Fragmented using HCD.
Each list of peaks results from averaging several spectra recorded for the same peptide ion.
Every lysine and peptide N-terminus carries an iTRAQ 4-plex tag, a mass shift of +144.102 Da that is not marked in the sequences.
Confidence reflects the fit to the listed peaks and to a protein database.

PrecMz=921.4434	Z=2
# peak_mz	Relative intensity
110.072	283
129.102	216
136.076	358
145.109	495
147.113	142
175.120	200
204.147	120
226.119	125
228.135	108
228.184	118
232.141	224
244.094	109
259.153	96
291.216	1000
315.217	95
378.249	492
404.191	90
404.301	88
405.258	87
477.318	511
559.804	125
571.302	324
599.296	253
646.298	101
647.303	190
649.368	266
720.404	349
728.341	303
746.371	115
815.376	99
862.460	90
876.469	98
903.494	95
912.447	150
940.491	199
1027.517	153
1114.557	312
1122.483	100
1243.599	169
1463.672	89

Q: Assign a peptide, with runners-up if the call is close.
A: SFGYESSGYAGDVSK (99%)

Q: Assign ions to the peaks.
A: imm(Y) (136.076), cleaved tag (145.109), a1+ (204.147), b1+ (232.141), int AGD (244.094), y1+ (291.216), y2+ (378.249), y3+ (477.318), a4+ (571.302), b4+ (599.296), y5+ (649.368), y6+ (720.404), b5+ (728.341), b6+ (815.376), precursor-H2O++ (912.447), y8+ (940.491), y9+ (1027.517), y10+ (1114.557), b9+ (1122.483), y11+ (1243.599), y13+ (1463.672)

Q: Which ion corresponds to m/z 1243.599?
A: The annotation at m/z 1243.599 is y11+, which stands for the last 11 residues (ESSGYAGDVSK), charge 1+.

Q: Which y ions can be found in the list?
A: y1, y2, y3, y5, y6, y8, y9, y10, y11 and y13.

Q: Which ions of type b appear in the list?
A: b1, b4, b5, b6 and b9.